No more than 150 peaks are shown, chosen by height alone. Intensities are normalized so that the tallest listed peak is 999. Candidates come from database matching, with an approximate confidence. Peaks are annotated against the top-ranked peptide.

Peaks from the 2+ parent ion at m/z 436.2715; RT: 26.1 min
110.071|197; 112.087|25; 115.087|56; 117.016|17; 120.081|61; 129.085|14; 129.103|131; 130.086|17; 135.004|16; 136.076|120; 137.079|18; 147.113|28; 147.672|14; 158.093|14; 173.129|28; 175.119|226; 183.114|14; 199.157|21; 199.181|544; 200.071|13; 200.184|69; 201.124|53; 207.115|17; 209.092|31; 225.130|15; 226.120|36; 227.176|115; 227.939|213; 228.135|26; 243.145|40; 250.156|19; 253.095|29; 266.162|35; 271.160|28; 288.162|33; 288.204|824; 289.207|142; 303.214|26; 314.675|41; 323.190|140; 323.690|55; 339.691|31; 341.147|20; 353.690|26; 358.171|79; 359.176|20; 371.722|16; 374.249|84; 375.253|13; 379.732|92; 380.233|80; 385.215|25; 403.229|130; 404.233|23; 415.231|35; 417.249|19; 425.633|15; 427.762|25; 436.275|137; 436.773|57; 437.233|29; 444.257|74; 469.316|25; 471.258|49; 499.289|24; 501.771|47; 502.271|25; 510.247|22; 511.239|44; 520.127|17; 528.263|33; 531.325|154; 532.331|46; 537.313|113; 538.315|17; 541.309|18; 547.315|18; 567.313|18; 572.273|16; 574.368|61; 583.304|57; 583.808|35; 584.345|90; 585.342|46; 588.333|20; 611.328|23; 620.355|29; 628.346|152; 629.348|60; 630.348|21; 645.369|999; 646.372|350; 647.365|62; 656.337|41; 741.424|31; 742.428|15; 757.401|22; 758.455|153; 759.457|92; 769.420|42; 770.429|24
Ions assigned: 175.119 is y1 +R; 288.204 is y2 +I; 403.229 is y3 +D; 531.325 is y4 +K; 266.162 is y4(2+); 645.369 is y5 +N; 323.190 is y5(2+); 758.455 is y6 +I; 379.732 is y6(2+); 227.176 is b2 +LI; 469.316 is b4 +NK; 584.345 is b5 +D; 158.093 is y1-NH3; 385.215 is y3-H2O; 628.346 is y5-NH3; 314.675 is y5-NH3(2+); 741.424 is y6-NH3; 567.313 is b5-NH3; 199.181 is a2; 427.762 is p-NH3(2+); 436.275 is p(2+); 228.135 is int(IN); 243.145 is int(NK); 358.171 is int(NKD); 471.258 is int(INKD); 112.087 is imm(R-NH3); 200.184 is a2+i; 289.207 is y2+i; 323.690 is y5(2+)+i; 359.176 is int(NKD)+i; 380.233 is y6(2+)+i; 404.233 is y3+i; 436.773 is p(2+)+i; 532.331 is y4+i; 629.348 is y5-NH3+i; 630.348 is y5-NH3+2i; 646.372 is y5+i; 742.428 is y6-NH3+i; 759.457 is y6+i
Candidate: LINKDIR
Reliability: 0.99
Modifications: none
Cleavages seen: 6 of 6
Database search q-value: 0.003
Precursor neutral mass: 870.528 Da
Specificity: one end was not made by the enzyme

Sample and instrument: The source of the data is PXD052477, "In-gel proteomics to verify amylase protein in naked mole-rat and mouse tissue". Species listed for the study: Mus musculus and Heterocephalus glaber. Cleavage enzyme: trypsin. Acquired on Orbitrap Exploris 480 with HCD.